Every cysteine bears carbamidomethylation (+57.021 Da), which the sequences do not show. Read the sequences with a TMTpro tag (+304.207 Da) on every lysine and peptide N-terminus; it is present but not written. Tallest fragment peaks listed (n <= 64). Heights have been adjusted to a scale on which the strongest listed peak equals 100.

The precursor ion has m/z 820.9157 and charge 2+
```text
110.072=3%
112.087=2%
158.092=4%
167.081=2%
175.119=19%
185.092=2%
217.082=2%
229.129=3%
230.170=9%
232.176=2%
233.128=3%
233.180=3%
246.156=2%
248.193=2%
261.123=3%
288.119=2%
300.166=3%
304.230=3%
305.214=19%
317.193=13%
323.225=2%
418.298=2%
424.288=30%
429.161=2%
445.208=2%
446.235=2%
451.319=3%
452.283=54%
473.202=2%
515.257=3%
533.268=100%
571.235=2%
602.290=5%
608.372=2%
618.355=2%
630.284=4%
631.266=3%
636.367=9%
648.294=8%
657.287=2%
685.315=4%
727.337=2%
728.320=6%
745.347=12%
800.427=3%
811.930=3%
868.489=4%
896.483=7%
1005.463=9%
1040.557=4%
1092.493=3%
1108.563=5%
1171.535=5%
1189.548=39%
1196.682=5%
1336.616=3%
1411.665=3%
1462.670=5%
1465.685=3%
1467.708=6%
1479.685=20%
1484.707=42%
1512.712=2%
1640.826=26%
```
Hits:
#1 FPSPYPN[Deamidated]SEAAR - confident
Modifications: deamidation on N7
Elemental formula: C68[13C]7H110N16[15N]2O23
Error: +0.1 ppm
Explained intensity: 76%
Bond coverage: 10 of 11
From protein: Cytochrome c1, heme protein, mitochondrial (LOC103063702, A0A9F5JCQ7)
Protein positions: 241-252
Taxon: Python bivittatus
Order not fixed by the main ion series: P4-Y5
Fragment matches: 533.268 -> y5 | 452.283 -> b1 | 1189.548 -> y11 | 424.288 -> a1 | 1640.826 -> parent | 175.119 -> y1 | 305.214 -> cleaved tag | 317.193 -> y3 | 745.347 -> y7 | 1005.463 -> y9 | 636.367 -> b3 | 648.294 -> y6 | 896.483 -> b5 | 728.320 -> y7-NH3 | 1171.535 -> y11-H2O | 1108.563 -> b7 | 868.489 -> a5 | 630.284 -> y6-H2O | 158.092 -> y1-NH3 | 233.128 -> int(PY-CO) | 1092.493 -> y10 | 300.166 -> y3-NH3 | 229.129 -> y2-NH3 | 631.266 -> y6-NH3 | 261.123 -> int(PY) | 515.257 -> y5-H2O | 657.287 -> int(PSPYPN[Deamidated]) | 288.119 -> int(SEA) | 608.372 -> a3 | 429.161 -> int(PN[Deamidated]SE) | 112.087 -> Imm-R-NH3 | 217.082 -> int(SE) | 618.355 -> b3-H2O | 473.202 -> int(PYPN[Deamidated]) | 571.235 -> int(PN[Deamidated]SEAA) | 445.208 -> int(PSPY) | 246.156 -> y2 | 185.092 -> int(PS) | 446.235 -> y4 | 167.081 -> int(PS-H2O) | 727.337 -> y7-H2O

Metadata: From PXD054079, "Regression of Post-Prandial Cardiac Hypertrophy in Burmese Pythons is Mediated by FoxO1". The analysed material came from Python bivittatus. Experimental condition: material: heart ventricle tissue; mixed: pooled feeding timepoints (TMT multiplex). Cleaved with trypsin. Instrument | Q Exactive HF-X. Fragments with a clear isotope pattern were recalculated as singly charged ions.